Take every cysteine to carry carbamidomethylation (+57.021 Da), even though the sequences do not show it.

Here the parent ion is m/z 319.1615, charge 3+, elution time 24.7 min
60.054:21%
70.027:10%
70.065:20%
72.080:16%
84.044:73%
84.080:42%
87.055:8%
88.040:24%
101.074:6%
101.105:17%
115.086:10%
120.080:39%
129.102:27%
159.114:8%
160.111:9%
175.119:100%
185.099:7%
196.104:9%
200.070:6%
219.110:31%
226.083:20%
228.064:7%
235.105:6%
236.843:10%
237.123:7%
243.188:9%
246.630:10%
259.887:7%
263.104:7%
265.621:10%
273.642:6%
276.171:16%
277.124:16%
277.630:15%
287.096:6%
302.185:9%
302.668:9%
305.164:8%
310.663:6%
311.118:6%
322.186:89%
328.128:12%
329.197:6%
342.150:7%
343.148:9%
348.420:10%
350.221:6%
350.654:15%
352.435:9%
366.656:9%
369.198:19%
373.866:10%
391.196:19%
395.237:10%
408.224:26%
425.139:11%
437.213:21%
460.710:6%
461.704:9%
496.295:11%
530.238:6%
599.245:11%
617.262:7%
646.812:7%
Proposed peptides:
1) KFDQDFR (prob. 90%)
Modifications: none
Molecular formula: C43H62N12O13
Precursor error: +7.0 ppm
Intensity explained: 47%
Bonds covered: 5 of 6
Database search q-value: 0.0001
Observed mass: 954.463 Da
Order taken from the database: K1-F2
Peak annotations:
- immonium Q-NH3, 84.044
- immonium K-NH3, 84.080
- immonium D, 88.040
- immonium F, 120.080
- y1, 175.119
- b3++, 196.104
- y3++, 219.110
- b2, 276.171
- y2-NH3, 305.164
- y2, 322.186
- b3, 391.196
- y3, 437.213
- b5-NH3, 617.262

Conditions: Origin (species): Haloferax mediterranei ATCC 33500. The sample: strain: R-4 (ATCC 33500); material: membrane fraction (detergent micelles); genotype: wild type; treatment: anaerobic with 50 mM nitrate (denitrifying); time: 6 days anaerobic incubation; medium: 20% salt water with 0.5% yeast extract; extract: Triton X-100 solubilised membrane proteins; method: reversed-phase peptide LC, positive ESI QTOF, Auto MS/MS. The protein sample was treated with trypsin for digestion. Which fragmentation method? CID.